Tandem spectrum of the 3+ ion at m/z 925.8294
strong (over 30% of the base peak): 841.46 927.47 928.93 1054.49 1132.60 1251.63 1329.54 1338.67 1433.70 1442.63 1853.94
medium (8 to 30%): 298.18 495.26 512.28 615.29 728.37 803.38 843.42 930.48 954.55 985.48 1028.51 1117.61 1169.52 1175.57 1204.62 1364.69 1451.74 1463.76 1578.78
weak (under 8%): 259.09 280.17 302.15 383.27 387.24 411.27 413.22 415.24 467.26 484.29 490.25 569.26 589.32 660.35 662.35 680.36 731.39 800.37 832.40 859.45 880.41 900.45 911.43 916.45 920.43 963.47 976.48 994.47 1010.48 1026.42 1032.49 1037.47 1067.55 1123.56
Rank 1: GLQNVPSLLPASFLSPSHAQAAVVDEK 99%
Formula: C124H199N33O39; Explained intensity: 39%; Cleavages seen: 14 of 26; From protein: Ubiquitin carboxyl-terminal hydrolase family 2 protein (BN1205_083190, V4ZIR0); Protein's organism: Toxoplasma gondii; Precursor neutral mass: 2774.466 Da; Order taken from the database: G1-N4, P6-L9, P10-A11, S12-F13, P16-S17, V24-K27
Interpreted peaks: y18 1853.94 | y18^2+ 927.47 | y12 1251.63 | y13 1338.67 | y22^2+ 1132.60 | y8-18 841.46 | y16^2+ 843.42 | y9 930.48 | y14 1451.74 | b5 512.28 | b5-17 495.26 | int PSL 298.18 | b4 413.22 | y6 660.35 | int PSL-18 280.17 | y10 1067.55 | y8 859.45 | y5 589.32 | y4 490.25 | y7 731.39 | a5 484.29
Likely co-fragmented peptide: VPVDPATYGQFYGGDSYIILYNYR, charge 3, m/z 924.46; its peaks: y4 615.29 | b7 680.36 | y5 728.37 | b9 900.45 | b10 1028.51 | y8 1117.61 | b11 1175.57 | y12 1433.70

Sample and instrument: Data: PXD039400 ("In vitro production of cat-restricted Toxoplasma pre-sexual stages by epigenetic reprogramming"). The study covers Homo sapiens and Toxoplasma gondii RH. Proteins were cut into peptides with trypsin. Instrument = Q Exactive HF.